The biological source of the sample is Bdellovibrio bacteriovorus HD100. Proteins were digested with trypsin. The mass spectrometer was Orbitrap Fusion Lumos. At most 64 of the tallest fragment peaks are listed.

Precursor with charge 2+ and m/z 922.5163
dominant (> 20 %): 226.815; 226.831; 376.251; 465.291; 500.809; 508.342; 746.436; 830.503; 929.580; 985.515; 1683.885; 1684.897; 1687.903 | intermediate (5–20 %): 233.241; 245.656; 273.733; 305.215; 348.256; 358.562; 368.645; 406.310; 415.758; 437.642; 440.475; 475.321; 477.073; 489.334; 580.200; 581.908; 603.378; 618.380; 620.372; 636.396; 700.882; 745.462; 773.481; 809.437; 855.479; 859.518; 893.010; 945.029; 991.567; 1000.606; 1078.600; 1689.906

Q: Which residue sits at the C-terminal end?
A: Lysine, i.e. K.

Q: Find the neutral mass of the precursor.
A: A neutral mass of 1843.018 Da follows from (m/z − 1.00728) × 2.

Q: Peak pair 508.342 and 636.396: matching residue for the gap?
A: Between the peaks lies a gap of 128.054, matching glutamine (Q), for which the residue mass is 128.059.

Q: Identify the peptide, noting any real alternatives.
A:
1) (tmtpro)-AIEQLMSMQGK(tmtpro) - 0.99

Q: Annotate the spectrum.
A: 508.34 = y2, 636.40 = y3, 985.52 = y6, 376.25 = b1, 489.33 = b2, 618.38 = b3, 746.44 = b4, 859.52 = b5, 348.26 = a1, 305.22 = tag ion

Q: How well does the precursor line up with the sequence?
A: Referenced to the computed m/z of 922.5169, the error is -0.7 ppm.

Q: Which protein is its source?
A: 7-methyl-GTP pyrophosphatase (Bd2448, Q6MKE8), residues 90 to 100.

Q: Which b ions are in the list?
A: b1, b2, b3, b4 and b5.